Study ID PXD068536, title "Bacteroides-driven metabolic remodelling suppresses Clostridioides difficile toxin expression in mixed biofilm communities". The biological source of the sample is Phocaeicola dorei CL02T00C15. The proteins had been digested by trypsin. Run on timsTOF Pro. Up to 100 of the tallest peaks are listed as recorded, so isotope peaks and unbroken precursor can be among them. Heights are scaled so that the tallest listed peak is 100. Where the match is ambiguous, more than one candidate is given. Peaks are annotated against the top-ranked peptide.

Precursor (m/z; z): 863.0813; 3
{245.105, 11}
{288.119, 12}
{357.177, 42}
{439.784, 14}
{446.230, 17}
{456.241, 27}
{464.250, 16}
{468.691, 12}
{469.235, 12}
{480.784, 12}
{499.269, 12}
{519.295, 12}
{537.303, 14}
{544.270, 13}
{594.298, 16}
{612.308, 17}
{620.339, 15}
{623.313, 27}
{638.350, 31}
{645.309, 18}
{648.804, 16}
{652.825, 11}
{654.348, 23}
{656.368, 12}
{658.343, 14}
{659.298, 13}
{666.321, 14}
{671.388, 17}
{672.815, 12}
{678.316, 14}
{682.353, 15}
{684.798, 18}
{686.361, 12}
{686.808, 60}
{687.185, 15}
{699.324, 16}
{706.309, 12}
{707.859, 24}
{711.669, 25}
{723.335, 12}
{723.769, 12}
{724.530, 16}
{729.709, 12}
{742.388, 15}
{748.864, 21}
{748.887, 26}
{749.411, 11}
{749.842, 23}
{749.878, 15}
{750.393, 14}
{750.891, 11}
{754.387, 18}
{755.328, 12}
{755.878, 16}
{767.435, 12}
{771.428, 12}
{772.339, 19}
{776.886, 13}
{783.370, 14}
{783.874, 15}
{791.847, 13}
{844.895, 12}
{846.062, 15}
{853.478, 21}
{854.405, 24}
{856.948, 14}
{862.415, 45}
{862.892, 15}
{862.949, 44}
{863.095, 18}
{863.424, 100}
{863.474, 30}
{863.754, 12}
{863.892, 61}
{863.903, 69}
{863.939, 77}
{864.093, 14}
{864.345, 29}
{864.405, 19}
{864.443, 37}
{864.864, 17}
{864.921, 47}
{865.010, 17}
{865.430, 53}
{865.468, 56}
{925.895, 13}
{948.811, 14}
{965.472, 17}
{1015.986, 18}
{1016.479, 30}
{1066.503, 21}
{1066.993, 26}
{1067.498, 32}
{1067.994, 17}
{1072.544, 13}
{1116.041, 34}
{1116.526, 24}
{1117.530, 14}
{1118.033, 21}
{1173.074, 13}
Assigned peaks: y5 = 654.348, y6 = 767.435, y17^2 = 965.472, y18^2 = 1015.986, y19^2 = 1066.503, y20^2 = 1116.041, b3 = 357.177, b4 = 456.241, b6 = 658.343, b7-18 = 754.387, y18^2 isotope = 1016.479
ID: ENIVTTNQSTDMEAASQILQEHK (0.90)
Molecular formula: C106H175N31O42S
Monoisotopic mass: 2586.2232 Da
Precursor mass error: -0.4 ppm
Cleavages seen: 6 of 22
Source protein: Inosine-5'-monophosphate dehydrogenase (guaB, A0A076IWM3)
Location: 160-182
Measured neutral mass: 2586.222 Da